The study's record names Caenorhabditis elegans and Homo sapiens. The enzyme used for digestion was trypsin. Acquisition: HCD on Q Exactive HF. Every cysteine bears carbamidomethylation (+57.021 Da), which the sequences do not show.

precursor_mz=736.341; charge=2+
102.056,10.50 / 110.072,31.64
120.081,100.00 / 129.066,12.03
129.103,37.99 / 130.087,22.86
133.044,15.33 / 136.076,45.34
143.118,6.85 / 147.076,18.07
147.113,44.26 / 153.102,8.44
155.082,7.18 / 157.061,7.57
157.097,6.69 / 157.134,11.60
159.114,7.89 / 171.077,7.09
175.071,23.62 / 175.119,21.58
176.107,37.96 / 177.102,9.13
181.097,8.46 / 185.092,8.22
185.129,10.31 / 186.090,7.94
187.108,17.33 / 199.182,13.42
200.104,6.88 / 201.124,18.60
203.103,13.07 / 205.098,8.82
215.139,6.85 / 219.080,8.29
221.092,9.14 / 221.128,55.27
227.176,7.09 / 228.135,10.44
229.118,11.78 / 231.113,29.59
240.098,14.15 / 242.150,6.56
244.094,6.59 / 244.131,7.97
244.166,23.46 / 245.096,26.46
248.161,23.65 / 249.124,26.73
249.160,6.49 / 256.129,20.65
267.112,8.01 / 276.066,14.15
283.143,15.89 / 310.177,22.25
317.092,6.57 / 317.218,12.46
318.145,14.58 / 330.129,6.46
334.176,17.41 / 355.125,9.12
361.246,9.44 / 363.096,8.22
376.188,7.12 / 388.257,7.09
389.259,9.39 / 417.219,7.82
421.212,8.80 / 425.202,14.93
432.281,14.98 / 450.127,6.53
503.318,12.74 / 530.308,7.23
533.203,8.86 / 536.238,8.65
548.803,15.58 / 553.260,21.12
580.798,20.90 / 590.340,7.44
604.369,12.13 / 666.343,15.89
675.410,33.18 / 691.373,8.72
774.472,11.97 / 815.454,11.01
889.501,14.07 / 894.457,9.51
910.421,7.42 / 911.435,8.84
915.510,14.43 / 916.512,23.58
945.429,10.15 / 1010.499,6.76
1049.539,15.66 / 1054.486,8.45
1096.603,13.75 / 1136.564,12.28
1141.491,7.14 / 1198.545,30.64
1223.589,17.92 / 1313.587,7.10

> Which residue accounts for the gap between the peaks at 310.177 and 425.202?
A difference of 115.025 is observed; it matches aspartate (D), residue mass 115.027.

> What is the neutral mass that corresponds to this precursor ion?
The neutral mass is 1470.667 Da, from (m/z − 1.00728) × 2.

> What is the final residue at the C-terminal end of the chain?
K (lysine).

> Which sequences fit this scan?
SSVGSCDIIQDYK [firm]

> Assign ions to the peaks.
136.076 imm Y, 147.113 y(1), 129.103 y(1)-H2O, 1198.545 y(10), 175.071 b(2), 130.087 y(1)-NH3, 310.177 y(2), 553.260 y(4), 256.129 b(3)-H2O, 147.076 a(2), 666.343 y(5), 133.044 imm C(cam), 425.202 y(3), 894.457 y(7), 536.238 y(4)-NH3, 1054.486 y(8), 363.096 internal SCD, 244.131 internal SVG, 157.061 b(2)-H2O

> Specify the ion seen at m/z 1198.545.
The ion at m/z 1198.545 is y(10), corresponding to the last 10 residues (GSCDIIQDYK), charge 1+.

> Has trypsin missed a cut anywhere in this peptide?
Missed sites: 0.

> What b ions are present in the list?
b2.